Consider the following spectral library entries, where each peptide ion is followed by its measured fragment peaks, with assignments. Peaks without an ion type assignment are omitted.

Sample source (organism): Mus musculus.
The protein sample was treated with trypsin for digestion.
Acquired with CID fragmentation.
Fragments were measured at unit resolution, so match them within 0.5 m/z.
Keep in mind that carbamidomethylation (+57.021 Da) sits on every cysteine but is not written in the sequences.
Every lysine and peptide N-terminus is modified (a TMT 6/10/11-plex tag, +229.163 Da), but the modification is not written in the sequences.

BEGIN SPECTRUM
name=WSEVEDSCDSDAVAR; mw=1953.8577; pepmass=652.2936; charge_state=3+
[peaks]
246.25 <224> <y_2>
345.35 <132> <y_3>
490.81 <119> <y_9²⁺>
522.90 <64> <b_7-H2O²⁺>
531.73 <303> <b_7²⁺>
548.35 <151> <y_10²⁺>
611.73 <75> <b_8²⁺>
646.45 <559> <precursor-H2O³⁺>
712.94 <121> <b_10²⁺>
731.27 <119> <b_4>
732.24 <66> <b_4 13C>
733.21 <153> <y_7>
734.23 <89> <y_7 13C>
770.59 <84> <y_14²⁺ or b_11²⁺>
805.94 <399> <b_12²⁺>
846.53 <172> <b_13-H2O²⁺>
855.62 <1000> <b_13²⁺>
891.10 <368> <b_14²⁺>
END SPECTRUM
Match probability: 99%